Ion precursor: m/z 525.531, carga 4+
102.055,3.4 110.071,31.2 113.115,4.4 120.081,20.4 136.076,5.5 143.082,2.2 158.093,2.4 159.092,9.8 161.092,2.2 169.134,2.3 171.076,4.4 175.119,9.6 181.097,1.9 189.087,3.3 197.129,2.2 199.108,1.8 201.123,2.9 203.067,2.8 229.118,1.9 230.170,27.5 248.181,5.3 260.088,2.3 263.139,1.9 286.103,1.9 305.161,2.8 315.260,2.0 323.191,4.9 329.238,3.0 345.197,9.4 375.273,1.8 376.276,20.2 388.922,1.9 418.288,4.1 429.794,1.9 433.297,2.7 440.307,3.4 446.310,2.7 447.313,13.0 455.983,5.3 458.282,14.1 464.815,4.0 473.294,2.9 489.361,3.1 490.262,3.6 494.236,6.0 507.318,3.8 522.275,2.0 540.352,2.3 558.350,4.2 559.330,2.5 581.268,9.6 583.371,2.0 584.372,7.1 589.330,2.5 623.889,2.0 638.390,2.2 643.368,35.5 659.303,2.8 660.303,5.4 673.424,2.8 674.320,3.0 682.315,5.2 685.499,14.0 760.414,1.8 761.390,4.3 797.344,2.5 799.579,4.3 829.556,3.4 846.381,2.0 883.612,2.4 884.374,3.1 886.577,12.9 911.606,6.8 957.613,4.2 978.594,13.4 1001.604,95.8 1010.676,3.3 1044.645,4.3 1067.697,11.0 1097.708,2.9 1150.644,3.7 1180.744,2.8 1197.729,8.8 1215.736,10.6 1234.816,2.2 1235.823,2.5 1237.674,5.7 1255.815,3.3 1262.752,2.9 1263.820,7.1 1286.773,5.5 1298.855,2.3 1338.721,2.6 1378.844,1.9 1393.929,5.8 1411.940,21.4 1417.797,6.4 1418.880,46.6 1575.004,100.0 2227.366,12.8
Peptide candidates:
1. [+229.1629]-DLAK[+229.1629]DITSDTSGDFR (confident)
Modifications: a TMT 6/10/11-plex tag on the N-terminus and a TMT 6/10/11-plex tag on K4; Chemical formula: C84[13C]8H149N21[15N]2O32; Monoisotopic mass: 2098.0948 Da; Explained intensity: 35%; Bond coverage: 10 of 14; Protein match: Annexin A1 (ANXA1, P04083); Taxon: Homo sapiens; Precursor neutral mass: 2098.095 Da
Annotation: 175.119 is y1; 494.236 is y4; 581.268 is y5; 682.315 is y6; 797.344 is y7; 884.374 is y8; 345.197 is b1; 458.282 is b2; 886.577 is b4; 1001.604 is b5; 1215.736 is b7; 1417.797 is b9; 158.093 is y1-NH3; 305.161 is y2-NH3; 1197.729 is b7-H2O; 643.368 is b8-NH3²⁺; 260.088 is int. SGD; 120.081 is imm(F); 230.170 is whole tag

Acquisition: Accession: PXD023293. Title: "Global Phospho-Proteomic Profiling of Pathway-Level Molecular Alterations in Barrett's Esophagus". Sample source (organism): Homo sapiens. Conditions of this sample: material: esophageal biopsy; multiplexed: Barrett's esophagus, paired adjacent normal and non-Barrett's control biopsies. The digesting enzyme was trypsin. Data were collected on Q Exactive HF-X. The software merged each recognised isotope cluster into one peak at charge 1.